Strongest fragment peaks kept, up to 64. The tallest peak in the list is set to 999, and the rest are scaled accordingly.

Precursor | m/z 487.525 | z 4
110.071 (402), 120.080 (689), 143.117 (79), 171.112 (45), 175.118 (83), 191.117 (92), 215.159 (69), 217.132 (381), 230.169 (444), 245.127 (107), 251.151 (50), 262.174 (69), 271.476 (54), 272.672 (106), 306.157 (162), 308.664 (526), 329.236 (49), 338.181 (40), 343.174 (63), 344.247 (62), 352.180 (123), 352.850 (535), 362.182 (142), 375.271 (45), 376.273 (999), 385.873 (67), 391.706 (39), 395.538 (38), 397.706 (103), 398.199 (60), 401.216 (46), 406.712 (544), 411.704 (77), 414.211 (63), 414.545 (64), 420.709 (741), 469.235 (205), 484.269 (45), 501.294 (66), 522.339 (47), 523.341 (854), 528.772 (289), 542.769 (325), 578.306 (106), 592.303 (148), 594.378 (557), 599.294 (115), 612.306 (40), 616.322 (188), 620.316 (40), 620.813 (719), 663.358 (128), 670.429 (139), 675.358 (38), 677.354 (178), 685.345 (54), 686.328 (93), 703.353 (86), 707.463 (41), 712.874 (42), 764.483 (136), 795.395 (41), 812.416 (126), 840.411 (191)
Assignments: y(1)+ +K[TMT6plex] (376.273), y(2)+ +F (523.341), y(2)++ (262.174), y(3)+ +A (594.378), y(4)+ +L (707.463), y(5)+ +G (764.483), b(2)+ +[TMT6plex]-RD (501.294), b(2)++ (251.151), b(3)+ +D (616.322), b(3)++ (308.664), b(4)+ +S (703.353), b(4)++ (352.180), b(5)+ +H (840.411), b(5)++ (420.709), b(6)++ +P (469.235), b(7)++ +F (542.769), b(7)+++ (362.182), b(8)++ +V (592.303), b(9)++ +G (620.813), b(9)+++ (414.211), b(10)++ +L (677.354), b(11)++ +A (712.874), b(2)-NH3+ (484.269), b(3)-NH3+ (599.294), b(4)-H2O+ (685.345), b(4)-NH3+ (686.328), b(4)-H2O++ (343.174), b(5)-H2O++ (411.704), b(9)-NH3++ (612.306), a(4)+ (675.358), a(5)+ (812.416), internal GL-CO (143.117), internal GL (171.112), internal PF-CO (217.132), internal PF (245.127), internal PFVG (401.216), immonium H (110.071), immonium F (120.080), whole tag (230.169), b(9)+++ isotope (414.545)
Proposed peptide: [TMT6plex]-RDDSHPFVGLAFK[TMT6plex] (0.99)
Modifications: a TMT 6/10/11-plex tag on the N-terminus and a TMT 6/10/11-plex tag on K13; Molecular formula: C84[13C]8H141N21[15N]2O23; Calculated mass: 1946.0780 Da; Matched intensity: 76%; Bond coverage: 11 of 12

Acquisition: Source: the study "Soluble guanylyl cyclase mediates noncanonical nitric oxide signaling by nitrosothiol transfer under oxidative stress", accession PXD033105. The study covers Mus musculus and Rattus norvegicus. Protease used: trypsin. Measured on Q Exactive HF.